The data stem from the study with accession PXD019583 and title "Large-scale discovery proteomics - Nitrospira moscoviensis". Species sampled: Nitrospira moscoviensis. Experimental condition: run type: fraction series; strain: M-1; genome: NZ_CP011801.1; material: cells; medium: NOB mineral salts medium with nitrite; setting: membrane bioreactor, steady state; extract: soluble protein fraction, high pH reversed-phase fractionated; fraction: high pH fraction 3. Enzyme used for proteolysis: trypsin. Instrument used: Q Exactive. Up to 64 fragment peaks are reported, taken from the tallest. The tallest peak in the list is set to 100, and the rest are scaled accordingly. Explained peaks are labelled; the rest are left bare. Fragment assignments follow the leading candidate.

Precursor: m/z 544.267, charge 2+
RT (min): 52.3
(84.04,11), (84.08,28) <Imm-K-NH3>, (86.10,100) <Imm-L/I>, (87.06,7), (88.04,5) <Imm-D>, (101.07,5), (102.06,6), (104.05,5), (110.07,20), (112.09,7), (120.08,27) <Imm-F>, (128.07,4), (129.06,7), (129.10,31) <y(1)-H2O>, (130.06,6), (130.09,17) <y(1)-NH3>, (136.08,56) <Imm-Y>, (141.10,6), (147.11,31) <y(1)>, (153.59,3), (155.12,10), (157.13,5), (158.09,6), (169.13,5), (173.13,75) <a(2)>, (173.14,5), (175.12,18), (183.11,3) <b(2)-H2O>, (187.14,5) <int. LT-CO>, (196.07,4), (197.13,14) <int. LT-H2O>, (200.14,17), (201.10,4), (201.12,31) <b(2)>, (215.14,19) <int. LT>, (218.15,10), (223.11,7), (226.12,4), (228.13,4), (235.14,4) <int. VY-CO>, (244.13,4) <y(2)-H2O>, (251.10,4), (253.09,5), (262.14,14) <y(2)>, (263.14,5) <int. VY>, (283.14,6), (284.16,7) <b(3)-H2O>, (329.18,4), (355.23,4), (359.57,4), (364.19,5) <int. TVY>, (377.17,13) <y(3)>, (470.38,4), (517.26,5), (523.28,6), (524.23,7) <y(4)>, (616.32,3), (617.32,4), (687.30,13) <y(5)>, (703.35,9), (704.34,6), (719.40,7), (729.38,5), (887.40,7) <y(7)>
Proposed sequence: SLTVYFDDK [99%]
Share of listed intensity explained: 67%; Bond coverage: 6 of 8; Peptide ends: one end was not made by the enzyme